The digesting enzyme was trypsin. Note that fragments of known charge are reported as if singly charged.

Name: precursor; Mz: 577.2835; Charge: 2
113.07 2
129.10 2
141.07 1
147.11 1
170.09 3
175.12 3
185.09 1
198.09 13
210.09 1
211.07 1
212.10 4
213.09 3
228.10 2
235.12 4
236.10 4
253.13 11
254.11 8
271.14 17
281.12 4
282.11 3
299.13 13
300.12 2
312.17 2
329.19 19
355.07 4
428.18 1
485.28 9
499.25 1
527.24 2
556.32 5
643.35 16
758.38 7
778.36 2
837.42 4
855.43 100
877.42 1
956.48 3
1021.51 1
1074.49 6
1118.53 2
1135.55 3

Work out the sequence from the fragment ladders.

The precursor, m/z 577.2835 with charge state 2+, has neutral mass 1152.552 Da.

Reading from the C-terminal end, the y series starts at water plus a proton (19.018):
y1 175.12: +156.10 = R
y3 329.19: +154.07 = a gap that fits G + P (order open)
y(n) 485.28: +156.09 = a gap that fits R, or G + V (order open)
y(n) 556.32: +71.04 = A
y(n) 643.35: +87.03 = S
y(n) 758.38: +115.03 = D
y(n) 855.43: +97.05 = P
y(n) 956.48: +101.05 = T
Spacing between the final y ion and MH+: 197.08 = a gap of unknown composition

Beginning at a proton (1.007), read the b ions from the N-terminus:
b1 141.07: +140.06 = N with the terminal +26.02
b2 198.09: +57.02 = G
b3 299.13: +101.04 = T

Sequence with mass gaps: (+26.02)-NGTPDSA{156.09}{154.07}R.

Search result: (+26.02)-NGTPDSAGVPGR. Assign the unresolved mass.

- GV: calculated 156.090, observed 156.09
- PG: calculated 154.074, observed 154.07
Whole peptide: calculated 1152.552 Da, measured 1152.552.

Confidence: 85%
Interpreted peaks: a1 at 113.07 | b1 at 141.07 | a2 at 170.09 | y1 at 175.12 | int(PD-CO) at 185.09 | b2 at 198.09 | int(PD) at 213.09 | a3 at 271.14 | b3-H2O at 281.12 | b3-NH3 at 282.11 | b3 at 299.13 | int(PDS) at 300.12 | y3-NH3 at 312.17 | y3 at 329.19 | int(PDSAG) at 428.18 | y5 at 485.28 | int(PDSAGV) at 527.24 | y6 at 556.32 | y7 at 643.35 | y8 at 758.38 | y9-H2O at 837.42 | y9 at 855.43 | y10 at 956.48